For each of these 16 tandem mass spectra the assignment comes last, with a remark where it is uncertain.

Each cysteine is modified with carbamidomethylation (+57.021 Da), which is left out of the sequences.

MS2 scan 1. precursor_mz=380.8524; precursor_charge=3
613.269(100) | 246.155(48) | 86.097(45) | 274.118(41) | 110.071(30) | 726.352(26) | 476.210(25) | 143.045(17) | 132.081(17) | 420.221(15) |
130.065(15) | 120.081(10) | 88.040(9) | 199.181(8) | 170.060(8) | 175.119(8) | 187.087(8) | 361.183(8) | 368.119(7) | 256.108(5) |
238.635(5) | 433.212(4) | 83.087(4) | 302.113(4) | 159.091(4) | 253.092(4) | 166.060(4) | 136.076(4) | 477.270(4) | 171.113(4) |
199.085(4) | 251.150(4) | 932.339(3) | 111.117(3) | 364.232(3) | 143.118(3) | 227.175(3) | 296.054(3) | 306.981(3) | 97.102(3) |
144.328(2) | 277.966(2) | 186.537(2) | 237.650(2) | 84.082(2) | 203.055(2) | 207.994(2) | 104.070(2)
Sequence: DWLLHDDAR, secure
Modifications: none
Theoretical neutral mass: 1139.5360 Da
Mass error: -0.5 ppm
Annotation: 175.12: y1 | 246.16: y2 | 361.18: y3 | 476.21: y4 | 613.27: y5 | 726.35: y6 | 420.22: y7(2+) | 302.11: b2 | 88.04: a1 | 274.12: a2 | 199.18: internal-LL-CO | 227.18: internal-LL | 251.15: internal-LH | 253.09: internal-HD | 364.23: internal-LLH | 368.12: internal-HDD | 86.10: immonium L/I | 110.07: immonium H | 159.09: immonium W

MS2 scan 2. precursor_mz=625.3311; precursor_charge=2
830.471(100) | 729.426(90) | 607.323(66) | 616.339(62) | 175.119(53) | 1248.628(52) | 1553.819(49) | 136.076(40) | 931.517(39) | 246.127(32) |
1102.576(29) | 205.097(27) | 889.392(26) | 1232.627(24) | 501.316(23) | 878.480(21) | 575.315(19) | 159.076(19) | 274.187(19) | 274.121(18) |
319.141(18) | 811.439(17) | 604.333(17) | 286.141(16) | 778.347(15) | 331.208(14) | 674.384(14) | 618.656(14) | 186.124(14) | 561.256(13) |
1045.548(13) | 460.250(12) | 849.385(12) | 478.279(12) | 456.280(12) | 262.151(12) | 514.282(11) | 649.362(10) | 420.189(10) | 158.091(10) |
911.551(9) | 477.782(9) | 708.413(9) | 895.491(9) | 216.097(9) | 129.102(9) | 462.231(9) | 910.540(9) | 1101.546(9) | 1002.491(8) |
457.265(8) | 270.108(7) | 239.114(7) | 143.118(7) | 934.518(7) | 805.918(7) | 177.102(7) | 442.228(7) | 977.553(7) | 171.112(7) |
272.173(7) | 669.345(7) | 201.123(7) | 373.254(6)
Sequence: FGNTTLDQVVR, secure
Modifications: none
Theoretical neutral mass: 1248.6463 Da
Mass error: +1.1 ppm
Annotation: 175.12: y1 | 274.19: y2 | 373.25: y3 | 501.32: y4 | 616.34: y5 | 729.43: y6 | 830.47: y7 | 931.52: y8 | 1045.55: y9 | 1102.58: y10 | 205.10: b2 | 319.14: b3 | 420.19: b4 | 158.09: y1-NH3 | 457.27: y8-H2O(2+) | 514.28: y9-H2O(2+) | 177.10: a2 | 216.10: internal-NT | 442.23: internal-DQVV

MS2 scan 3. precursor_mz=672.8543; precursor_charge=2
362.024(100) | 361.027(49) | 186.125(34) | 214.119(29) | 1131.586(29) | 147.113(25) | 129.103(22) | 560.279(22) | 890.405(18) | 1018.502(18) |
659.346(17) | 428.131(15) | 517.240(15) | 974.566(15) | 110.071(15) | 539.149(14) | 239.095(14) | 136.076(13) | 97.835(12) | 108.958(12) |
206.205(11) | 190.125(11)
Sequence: NVLKEGEEVEAK, probable
Modifications: none
Theoretical neutral mass: 1343.6933 Da
Mass error: +0.6 ppm
Annotation: 147.11: y1 | 890.41: y8 | 1018.50: y9 | 1131.59: y10 | 214.12: b2 | 129.10: y1-H2O | 186.13: a2

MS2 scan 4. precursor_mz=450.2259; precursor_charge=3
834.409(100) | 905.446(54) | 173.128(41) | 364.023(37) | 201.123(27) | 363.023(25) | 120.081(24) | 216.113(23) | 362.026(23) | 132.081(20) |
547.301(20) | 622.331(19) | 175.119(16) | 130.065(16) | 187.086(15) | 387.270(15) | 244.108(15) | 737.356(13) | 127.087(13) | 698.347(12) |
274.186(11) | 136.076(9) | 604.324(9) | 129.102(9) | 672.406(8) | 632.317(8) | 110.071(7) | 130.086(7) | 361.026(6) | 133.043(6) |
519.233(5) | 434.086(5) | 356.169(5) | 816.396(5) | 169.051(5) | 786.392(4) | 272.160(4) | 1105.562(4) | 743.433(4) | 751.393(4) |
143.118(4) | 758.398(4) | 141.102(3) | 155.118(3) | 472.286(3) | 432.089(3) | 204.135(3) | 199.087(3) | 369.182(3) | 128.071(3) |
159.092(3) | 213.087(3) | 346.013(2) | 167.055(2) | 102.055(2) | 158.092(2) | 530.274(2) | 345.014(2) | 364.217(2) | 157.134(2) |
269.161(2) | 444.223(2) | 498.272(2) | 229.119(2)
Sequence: GWSIAPDGDKFR, secure
Modifications: none
Theoretical neutral mass: 1347.6571 Da
Mass error: -0.9 ppm
Annotation: 175.12: y1 | 622.33: y5 | 737.36: y6 | 369.18: y6(2+) | 834.41: y7 | 905.45: y8 | 1105.56: y10 | 244.11: b2 | 444.22: b4 | 158.09: y1-NH3 | 547.30: y4-H2O | 604.32: y5-H2O | 816.40: y7-H2O | 216.11: a2 | 173.13: internal-SI-CO | 201.12: internal-SI | 213.09: internal-PD | 272.16: internal-SIA | 120.08: immonium F | 159.09: immonium W

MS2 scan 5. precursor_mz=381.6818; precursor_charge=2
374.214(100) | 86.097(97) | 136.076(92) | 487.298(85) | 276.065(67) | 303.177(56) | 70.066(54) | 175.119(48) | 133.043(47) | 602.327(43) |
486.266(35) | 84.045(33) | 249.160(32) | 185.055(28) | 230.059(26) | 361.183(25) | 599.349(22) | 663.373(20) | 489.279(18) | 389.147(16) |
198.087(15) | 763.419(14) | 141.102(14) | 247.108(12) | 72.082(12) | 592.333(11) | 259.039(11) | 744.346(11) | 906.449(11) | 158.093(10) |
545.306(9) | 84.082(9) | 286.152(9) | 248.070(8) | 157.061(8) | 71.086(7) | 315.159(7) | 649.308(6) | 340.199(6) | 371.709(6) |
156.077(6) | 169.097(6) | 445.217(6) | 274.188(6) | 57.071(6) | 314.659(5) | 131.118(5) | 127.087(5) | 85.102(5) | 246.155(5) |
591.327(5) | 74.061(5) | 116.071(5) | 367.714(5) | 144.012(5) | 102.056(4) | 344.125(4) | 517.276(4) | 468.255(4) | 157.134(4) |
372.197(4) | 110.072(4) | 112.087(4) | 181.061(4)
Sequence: CDLAGAR, secure
Modifications: only the fixed ones
Theoretical neutral mass: 761.3490 Da
Mass error: +0.0 ppm
Annotation: 175.12: y1 | 246.16: y2 | 303.18: y3 | 374.21: y4 | 487.30: y5 | 602.33: y6 | 276.07: b2 | 389.15: b3 | 158.09: y1-NH3 | 286.15: y3-NH3 | 133.04: a1 | 248.07: a2 | 86.10: immonium L/I | 112.09: immonium R-NH3

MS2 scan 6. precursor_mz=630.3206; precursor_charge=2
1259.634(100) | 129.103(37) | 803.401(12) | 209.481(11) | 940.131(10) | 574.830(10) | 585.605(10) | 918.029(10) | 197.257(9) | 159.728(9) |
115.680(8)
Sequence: KAQEAAQEAASR, uncertain
Annotation: 803.40: y8 | 1259.63: precursor

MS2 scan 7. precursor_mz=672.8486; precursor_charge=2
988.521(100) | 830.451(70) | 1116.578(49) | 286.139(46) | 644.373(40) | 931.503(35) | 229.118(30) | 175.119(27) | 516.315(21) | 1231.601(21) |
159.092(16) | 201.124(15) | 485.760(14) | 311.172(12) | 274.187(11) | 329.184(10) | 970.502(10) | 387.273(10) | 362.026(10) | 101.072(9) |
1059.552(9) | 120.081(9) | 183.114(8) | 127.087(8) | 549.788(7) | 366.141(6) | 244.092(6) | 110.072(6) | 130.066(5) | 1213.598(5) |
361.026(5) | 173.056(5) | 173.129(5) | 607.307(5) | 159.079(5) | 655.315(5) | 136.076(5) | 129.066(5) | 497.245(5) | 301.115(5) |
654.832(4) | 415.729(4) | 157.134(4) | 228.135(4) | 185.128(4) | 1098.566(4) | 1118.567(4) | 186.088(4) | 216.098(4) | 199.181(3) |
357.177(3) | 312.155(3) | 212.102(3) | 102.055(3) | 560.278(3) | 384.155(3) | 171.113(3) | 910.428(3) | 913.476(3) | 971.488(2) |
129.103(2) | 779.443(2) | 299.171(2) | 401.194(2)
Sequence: LDGAGTWQEIVR, secure
Modifications: none
Theoretical neutral mass: 1343.6834 Da
Mass error: -0.5 ppm
Annotation: 175.12: y1 | 274.19: y2 | 387.27: y3 | 516.32: y4 | 644.37: y5 | 830.45: y6 | 415.73: y6(2+) | 931.50: y7 | 988.52: y8 | 1059.55: y9 | 1116.58: y10 | 1231.60: y11 | 229.12: b2 | 286.14: b3 | 357.18: b4 | 970.50: y8-H2O | 971.49: y8-NH3 | 485.76: y8-H2O(2+) | 1098.57: y10-H2O | 549.79: y10-H2O(2+) | 1213.60: y11-H2O | 607.31: y11-H2O(2+) | 201.12: a2 | 329.18: a4 | 129.07: internal-GA | 173.06: internal-DG | 186.09: internal-GAG | 244.09: internal-DGA | 301.12: internal-DGAG | 101.07: immonium Q | 102.06: immonium E | 159.09: immonium W

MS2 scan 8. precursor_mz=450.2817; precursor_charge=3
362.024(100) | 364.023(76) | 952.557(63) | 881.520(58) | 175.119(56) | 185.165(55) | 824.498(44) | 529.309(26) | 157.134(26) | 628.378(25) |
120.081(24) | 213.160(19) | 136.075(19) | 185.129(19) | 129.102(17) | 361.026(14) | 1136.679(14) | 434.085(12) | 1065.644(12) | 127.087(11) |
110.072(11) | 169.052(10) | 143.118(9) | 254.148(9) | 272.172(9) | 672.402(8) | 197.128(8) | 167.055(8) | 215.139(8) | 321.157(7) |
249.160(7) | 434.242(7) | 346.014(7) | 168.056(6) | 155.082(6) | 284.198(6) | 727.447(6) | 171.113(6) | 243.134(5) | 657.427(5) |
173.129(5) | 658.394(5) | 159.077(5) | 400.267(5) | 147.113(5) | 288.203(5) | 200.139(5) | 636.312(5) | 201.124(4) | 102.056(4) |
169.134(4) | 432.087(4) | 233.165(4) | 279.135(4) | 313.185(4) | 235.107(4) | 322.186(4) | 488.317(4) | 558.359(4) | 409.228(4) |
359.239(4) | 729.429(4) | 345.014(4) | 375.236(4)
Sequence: VIALAGPVVEKPR, secure
Modifications: none
Theoretical neutral mass: 1347.8238 Da
Mass error: -0.4 ppm
Annotation: 175.12: y1 | 272.17: y2 | 400.27: y3 | 529.31: y4 | 628.38: y5 | 727.45: y6 | 824.50: y7 | 881.52: y8 | 952.56: y9 | 1065.64: y10 | 1136.68: y11 | 213.16: b2 | 284.20: b3 | 185.17: a2 | 127.09: internal-GP-CO | 155.08: internal-GP | 157.13: internal-IA-CO | 169.13: internal-PV-CO | 185.13: internal-IA | 197.13: internal-PV | 254.15: internal-GPV | 313.19: internal-ALAG | 102.06: immonium E

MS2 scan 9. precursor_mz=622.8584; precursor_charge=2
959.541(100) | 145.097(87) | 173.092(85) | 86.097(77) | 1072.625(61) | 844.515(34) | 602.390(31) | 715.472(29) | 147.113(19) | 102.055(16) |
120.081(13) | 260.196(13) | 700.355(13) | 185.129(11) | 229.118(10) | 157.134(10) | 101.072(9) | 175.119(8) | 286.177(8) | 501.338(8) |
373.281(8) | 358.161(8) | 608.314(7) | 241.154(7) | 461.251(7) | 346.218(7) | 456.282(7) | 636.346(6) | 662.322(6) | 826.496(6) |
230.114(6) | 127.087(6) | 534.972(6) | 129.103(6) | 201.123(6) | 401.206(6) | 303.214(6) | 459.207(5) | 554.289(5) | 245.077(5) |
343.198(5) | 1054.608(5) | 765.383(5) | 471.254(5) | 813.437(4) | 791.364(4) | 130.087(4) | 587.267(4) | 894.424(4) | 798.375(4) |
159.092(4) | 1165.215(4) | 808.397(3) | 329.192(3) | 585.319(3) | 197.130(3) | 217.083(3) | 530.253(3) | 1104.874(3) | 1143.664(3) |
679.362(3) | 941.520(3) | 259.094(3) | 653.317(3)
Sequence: TALDELTQILK, secure
Modifications: none
Theoretical neutral mass: 1243.7024 Da
Mass error: -0.1 ppm
Annotation: 147.11: y1 | 260.20: y2 | 373.28: y3 | 501.34: y4 | 602.39: y5 | 715.47: y6 | 844.52: y7 | 959.54: y8 | 1072.63: y9 | 1143.66: y10 | 173.09: b2 | 286.18: b3 | 401.21: b4 | 129.10: y1-H2O | 130.09: y1-NH3 | 1054.61: y9-H2O | 145.10: a2 | 157.13: internal-AL-CO | 185.13: internal-AL | 201.12: internal-LD-CO | 217.08: internal-DE-CO | 229.12: internal-LD | 230.11: internal-TQ | 245.08: internal-DE | 343.20: internal-LTQ | 358.16: internal-LDE | 456.28: internal-LTQI | 459.21: internal-DELT | 86.10: immonium L/I | 101.07: immonium Q | 102.06: immonium E

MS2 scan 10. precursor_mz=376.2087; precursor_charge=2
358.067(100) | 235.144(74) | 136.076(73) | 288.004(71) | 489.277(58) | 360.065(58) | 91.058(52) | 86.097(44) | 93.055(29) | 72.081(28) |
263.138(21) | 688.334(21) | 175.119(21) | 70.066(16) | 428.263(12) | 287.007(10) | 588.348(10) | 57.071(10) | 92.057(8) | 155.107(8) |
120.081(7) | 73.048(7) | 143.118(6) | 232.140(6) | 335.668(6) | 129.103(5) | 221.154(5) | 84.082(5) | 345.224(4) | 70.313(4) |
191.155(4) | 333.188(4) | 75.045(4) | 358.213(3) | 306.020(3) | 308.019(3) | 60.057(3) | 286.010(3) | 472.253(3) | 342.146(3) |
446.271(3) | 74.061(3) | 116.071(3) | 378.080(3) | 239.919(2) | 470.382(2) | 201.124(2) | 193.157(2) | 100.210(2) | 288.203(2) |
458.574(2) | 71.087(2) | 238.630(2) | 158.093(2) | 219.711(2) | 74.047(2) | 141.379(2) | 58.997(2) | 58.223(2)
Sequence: YVGSGLR, probable
Modifications: none
Theoretical neutral mass: 750.4024 Da
Mass error: +0.5 ppm
Annotation: 175.12: y1 | 288.20: y2 | 345.22: y3 | 489.28: y5 | 588.35: y6 | 263.14: b2 | 158.09: y1-NH3 | 472.25: y5-NH3 | 235.14: a2 | 72.08: immonium V | 86.10: immonium L/I | 136.08: immonium Y

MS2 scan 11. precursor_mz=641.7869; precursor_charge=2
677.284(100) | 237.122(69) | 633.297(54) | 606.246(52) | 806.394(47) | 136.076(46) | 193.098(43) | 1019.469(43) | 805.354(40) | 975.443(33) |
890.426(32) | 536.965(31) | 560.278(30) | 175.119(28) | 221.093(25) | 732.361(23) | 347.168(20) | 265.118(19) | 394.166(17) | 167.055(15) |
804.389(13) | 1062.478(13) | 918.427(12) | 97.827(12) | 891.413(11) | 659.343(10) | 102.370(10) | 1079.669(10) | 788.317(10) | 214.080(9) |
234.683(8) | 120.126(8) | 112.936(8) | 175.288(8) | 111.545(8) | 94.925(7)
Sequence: GYSGLQASGDGDR, secure
Modifications: none
Theoretical neutral mass: 1281.5586 Da
Mass error: +0.5 ppm
Annotation: 175.12: y1 | 347.17: y3 | 606.25: y6 | 677.28: y7 | 805.35: y8 | 918.43: y9 | 975.44: y10 | 1062.48: y11 | 221.09: b2 | 788.32: y8-NH3 | 394.17: y8-H2O(2+) | 193.10: a2 | 136.08: immonium Y

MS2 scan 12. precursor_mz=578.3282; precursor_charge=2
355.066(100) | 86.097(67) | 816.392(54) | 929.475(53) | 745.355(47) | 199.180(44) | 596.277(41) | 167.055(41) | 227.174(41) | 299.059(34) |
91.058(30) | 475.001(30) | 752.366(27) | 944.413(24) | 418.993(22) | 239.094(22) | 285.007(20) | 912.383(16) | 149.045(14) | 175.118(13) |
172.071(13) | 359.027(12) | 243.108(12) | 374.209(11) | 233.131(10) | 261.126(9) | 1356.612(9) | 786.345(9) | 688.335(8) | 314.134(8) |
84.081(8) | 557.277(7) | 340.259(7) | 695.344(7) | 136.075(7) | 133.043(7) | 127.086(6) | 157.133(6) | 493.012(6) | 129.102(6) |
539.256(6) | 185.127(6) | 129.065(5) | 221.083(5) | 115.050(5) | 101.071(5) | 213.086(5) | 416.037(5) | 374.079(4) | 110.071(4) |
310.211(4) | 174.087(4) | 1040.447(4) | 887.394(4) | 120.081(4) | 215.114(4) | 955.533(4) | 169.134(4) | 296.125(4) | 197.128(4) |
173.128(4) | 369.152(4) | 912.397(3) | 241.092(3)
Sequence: IIIAGGGNVGER, probable
Modifications: none
Theoretical neutral mass: 1154.6408 Da
Mass error: +0.9 ppm
Annotation: 175.12: y1 | 688.34: y7 | 745.36: y8 | 816.39: y9 | 929.48: y10 | 227.17: b2 | 340.26: b3 | 199.18: a2 | 172.07: internal-GGG | 243.11: internal-AGGG | 86.10: immonium L/I

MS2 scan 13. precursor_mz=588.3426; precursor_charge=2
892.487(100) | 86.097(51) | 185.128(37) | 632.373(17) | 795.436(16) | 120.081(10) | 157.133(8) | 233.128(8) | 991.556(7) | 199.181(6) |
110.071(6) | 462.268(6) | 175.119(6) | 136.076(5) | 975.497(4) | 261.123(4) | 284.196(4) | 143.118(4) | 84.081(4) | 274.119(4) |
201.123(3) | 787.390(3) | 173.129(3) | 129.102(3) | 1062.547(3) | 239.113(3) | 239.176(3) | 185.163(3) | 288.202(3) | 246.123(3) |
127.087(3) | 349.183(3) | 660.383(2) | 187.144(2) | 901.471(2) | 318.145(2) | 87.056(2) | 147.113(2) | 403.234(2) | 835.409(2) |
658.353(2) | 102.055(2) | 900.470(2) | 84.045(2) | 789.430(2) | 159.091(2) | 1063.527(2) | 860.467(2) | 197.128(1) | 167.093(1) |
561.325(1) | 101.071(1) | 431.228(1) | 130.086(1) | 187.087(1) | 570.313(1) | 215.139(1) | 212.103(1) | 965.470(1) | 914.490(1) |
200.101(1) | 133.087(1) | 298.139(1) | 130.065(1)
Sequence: IAVPYGLLSSR, secure
Modifications: none
Theoretical neutral mass: 1174.6710 Da
Mass error: -0.3 ppm
Annotation: 175.12: y1 | 349.18: y3 | 462.27: y4 | 632.37: y6 | 795.44: y7 | 892.49: y8 | 991.56: y9 | 185.13: b2 | 284.20: b3 | 157.13: a2 | 173.13: internal-LS-CO | 197.13: internal-VP | 201.12: internal-LS | 233.13: internal-PY-CO | 261.12: internal-PY | 318.15: internal-PYG | 431.23: internal-AVPY | 86.10: immonium L/I | 136.08: immonium Y

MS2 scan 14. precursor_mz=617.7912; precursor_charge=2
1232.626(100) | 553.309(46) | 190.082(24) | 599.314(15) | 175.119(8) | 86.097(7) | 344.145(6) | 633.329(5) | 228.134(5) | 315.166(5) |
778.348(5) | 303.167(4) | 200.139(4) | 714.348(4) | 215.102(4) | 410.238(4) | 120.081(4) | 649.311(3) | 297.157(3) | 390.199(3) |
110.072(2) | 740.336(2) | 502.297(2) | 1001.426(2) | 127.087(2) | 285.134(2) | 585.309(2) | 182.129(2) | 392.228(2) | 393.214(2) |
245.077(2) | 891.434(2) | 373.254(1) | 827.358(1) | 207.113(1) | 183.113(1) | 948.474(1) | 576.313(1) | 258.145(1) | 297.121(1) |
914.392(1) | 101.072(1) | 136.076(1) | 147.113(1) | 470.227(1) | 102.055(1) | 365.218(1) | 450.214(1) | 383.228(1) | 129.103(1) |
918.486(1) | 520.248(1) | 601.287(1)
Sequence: VDEIEAQQM(ox)R, probable
Modifications: oxidation on M9
Theoretical neutral mass: 1233.5660 Da
Mass error: +1.5 ppm
Annotation: 175.12: y1 | 450.21: y3 | 649.31: y5 | 778.35: y6 | 891.43: y7 | 215.10: b2 | 344.15: b3 | 585.31: y5-CH4SO | 714.35: y6-CH4SO | 86.10: immonium L/I | 101.07: immonium Q | 102.06: immonium E

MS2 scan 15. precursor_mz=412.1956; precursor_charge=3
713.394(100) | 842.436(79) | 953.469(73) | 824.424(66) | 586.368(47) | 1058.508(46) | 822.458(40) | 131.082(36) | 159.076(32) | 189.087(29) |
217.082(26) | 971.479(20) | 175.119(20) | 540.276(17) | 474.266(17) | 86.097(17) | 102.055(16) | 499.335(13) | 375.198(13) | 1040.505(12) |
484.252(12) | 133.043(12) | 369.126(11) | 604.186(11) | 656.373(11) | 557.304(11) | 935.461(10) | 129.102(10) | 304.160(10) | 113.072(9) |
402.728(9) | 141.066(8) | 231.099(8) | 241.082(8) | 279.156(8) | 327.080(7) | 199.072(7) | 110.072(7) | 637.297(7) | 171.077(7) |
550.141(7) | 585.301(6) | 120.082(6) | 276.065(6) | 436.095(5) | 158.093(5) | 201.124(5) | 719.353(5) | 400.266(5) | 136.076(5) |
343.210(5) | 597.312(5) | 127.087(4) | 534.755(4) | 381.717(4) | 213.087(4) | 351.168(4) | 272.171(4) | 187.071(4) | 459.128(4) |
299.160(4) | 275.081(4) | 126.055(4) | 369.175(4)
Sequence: CDCNVSVRPK, probable
Modifications: only the fixed ones
Theoretical neutral mass: 1233.5594 Da
Mass error: +4.5 ppm
Annotation: 400.27: y3 | 499.34: y4 | 586.37: y5 | 276.07: b2 | 436.10: b3 | 550.14: b4 | 129.10: y1-H2O | 133.04: a1

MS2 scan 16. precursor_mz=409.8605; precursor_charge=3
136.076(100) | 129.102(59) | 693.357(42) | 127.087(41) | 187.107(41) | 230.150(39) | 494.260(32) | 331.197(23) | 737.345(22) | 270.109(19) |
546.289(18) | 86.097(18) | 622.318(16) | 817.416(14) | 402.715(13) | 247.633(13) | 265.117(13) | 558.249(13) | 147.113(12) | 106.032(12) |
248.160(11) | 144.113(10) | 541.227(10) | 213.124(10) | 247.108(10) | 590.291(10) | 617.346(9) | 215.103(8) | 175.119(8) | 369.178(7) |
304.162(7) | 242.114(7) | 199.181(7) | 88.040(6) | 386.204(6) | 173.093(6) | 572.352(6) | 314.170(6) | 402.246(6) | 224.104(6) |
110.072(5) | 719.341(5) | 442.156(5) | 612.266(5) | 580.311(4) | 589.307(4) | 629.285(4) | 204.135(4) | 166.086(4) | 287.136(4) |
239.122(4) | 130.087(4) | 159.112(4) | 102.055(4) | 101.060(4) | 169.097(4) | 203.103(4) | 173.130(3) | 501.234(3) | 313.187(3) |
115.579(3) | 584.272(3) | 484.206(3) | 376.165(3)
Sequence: TTTSQMTSWGK, probable
Modifications: none
Theoretical neutral mass: 1226.5601 Da
Mass error: -0.4 ppm
Annotation: 147.11: y1 | 204.14: y2 | 239.12: y4(2+) | 203.10: b2 | 129.10: y1-H2O | 130.09: y1-NH3 | 187.11: y2-NH3 | 501.23: b5-H2O

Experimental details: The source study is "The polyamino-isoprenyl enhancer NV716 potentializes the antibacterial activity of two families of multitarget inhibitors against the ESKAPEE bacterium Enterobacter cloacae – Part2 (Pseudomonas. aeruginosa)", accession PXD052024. The specimen is from Pseudomonas aeruginosa BWHPSA046. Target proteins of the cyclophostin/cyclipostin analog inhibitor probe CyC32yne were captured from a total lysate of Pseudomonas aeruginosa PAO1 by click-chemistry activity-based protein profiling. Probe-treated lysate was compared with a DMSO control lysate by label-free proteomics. The proteins were cleaved with trypsin. Analysis was carried out on Q Exactive Plus. The software merged each recognised isotope cluster into one peak at charge 1.